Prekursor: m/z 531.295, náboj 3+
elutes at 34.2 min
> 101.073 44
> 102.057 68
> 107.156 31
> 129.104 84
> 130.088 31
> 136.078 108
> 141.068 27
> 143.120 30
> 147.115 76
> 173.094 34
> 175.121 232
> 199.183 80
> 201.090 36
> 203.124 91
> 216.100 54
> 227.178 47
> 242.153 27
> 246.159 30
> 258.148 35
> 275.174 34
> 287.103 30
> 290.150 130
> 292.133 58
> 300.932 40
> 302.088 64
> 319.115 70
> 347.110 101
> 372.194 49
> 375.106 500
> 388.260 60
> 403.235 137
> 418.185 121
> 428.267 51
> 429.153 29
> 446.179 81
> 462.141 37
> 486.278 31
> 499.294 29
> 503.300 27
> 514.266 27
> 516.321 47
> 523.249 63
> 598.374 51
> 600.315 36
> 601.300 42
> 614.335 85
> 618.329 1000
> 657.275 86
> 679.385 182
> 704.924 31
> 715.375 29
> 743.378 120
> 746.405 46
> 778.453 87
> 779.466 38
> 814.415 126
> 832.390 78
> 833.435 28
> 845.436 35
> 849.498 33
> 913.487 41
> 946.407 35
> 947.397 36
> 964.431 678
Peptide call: VRETQEAVYQLQK (confidence 0.99)
Mods: none
Calculated mass: 1590.8366 Da
Bond coverage: 9 of 12
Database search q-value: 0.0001
Order not fixed by the main ion series: V1-T4
Peak annotations: 679.385 (y5); 814.415 (b7); 743.378 (b6); 136.078 (Y immonium); 778.453 (y6); 614.335 (b5); 129.104 (y1-H2O); 147.115 (y1); 102.057 (E immonium); 388.260 (y3); 372.194 (b6++); 516.321 (y4); 101.073 (Q immonium); 913.487 (b8); 258.148 (y2-NH3); 275.174 (y2); 849.498 (y7); 486.278 (b4); 130.088 (y1-NH3); 499.294 (y4-NH3)

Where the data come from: Sample conditions: material: bacterial cells; medium: meat simulation medium; time: exponential growth phase. The proteins underwent trypsin digestion. Acquisition: HCD on Q Exactive HF-X.